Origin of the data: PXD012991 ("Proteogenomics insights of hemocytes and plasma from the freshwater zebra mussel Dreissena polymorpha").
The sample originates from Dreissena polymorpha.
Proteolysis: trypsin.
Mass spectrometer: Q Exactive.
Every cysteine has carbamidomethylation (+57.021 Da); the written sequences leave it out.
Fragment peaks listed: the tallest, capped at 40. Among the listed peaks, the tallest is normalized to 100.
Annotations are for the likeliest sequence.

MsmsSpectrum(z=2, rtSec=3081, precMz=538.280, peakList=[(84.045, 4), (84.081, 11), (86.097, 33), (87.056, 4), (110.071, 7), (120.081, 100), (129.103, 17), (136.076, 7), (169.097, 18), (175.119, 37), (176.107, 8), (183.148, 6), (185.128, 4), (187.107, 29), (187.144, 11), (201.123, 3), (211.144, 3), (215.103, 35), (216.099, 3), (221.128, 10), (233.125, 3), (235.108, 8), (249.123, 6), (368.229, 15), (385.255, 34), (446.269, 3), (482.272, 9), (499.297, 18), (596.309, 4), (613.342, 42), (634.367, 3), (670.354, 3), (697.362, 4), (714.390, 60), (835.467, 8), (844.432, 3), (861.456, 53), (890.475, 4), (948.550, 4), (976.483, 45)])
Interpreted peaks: {"175.119": "y1 +R", "385.255": "y3 +PL", "499.297": "y4 +N", "613.342": "y5 +N", "714.390": "y6 +T", "861.456": "y7 +F", "976.483": "y8 +D", "215.103": "b2 +VD", "368.229": "y3-NH3", "482.272": "y4-NH3", "596.309": "y5-NH3", "697.362": "y6-NH3", "844.432": "y7-NH3", "187.107": "a2", "183.148": "int. PL-CO", "211.144": "int. PL", "216.099": "int. TN", "221.128": "int. FT-CO", "249.123": "int. FT", "86.097": "immonium L/I", "87.056": "immonium N", "120.081": "immonium F"}
Candidate: VDFTNNPLR, high
Elemental formula: C47H74N14O15; Calculated mass: 1074.5458 Da; Intensity explained: 81%; Backbone bonds with an ion: 7 of 8; Protein: Uncharacterized protein (DPMN_001921, A0A9D4RQR9); Protein positions: 179-187; Protein's organism: Dreissena polymorpha; Measured neutral mass: 1074.545 Da